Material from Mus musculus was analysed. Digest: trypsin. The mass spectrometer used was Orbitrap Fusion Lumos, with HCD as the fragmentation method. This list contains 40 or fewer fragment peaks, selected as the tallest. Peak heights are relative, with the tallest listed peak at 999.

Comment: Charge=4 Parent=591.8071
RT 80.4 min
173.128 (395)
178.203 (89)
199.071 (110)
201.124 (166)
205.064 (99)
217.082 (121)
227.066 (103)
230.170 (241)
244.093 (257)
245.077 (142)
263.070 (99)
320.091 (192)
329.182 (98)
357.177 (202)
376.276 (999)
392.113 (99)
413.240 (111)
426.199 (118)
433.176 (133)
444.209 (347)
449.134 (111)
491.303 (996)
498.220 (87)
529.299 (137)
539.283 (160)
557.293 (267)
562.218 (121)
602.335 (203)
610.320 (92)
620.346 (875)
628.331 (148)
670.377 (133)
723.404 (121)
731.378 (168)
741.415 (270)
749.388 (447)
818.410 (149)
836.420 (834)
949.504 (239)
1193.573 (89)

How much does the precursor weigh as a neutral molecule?
2363.199 Da, i.e. (m/z − 1.00728) × 4.

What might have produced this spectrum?
SLQDIIAILGM(ox)DELSEEDK(tmt)
Certainty: 0.99

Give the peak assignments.
376.276 is y1 | 491.303 is y2 | 620.346 is y3 | 749.388 is y4 | 836.420 is y5 | 949.504 is y6 | 1193.573 is y8 | 201.124 is b2 | 329.182 is b3 | 444.209 is b4 | 557.293 is b5 | 670.377 is b6 | 741.415 is b7 | 602.335 is y3-H2O | 731.378 is y4-H2O | 818.410 is y5-H2O | 426.199 is b4-H2O | 539.283 is b5-H2O | 723.404 is b7-H2O | 173.128 is a2 | 529.299 is a5 | 199.071 is internal-SE-H2O | 205.064 is internal-GM(ox) | 217.082 is internal-SE | 227.066 is internal-DE-H2O | 244.093 is internal-QD | 245.077 is internal-DE | 263.070 is internal-M(ox)D | 320.091 is internal-GM(ox)D | 357.177 is internal-LQD | 392.113 is internal-M(ox)DE | 413.240 is internal-DIIA | 433.176 is internal-LGM(ox)D | 449.134 is internal-GM(ox)DE | 230.170 is cleaved tag

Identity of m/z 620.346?
The peak at m/z 620.346 comes from y3, that is, the last 3 residues (EDK), charge 1+.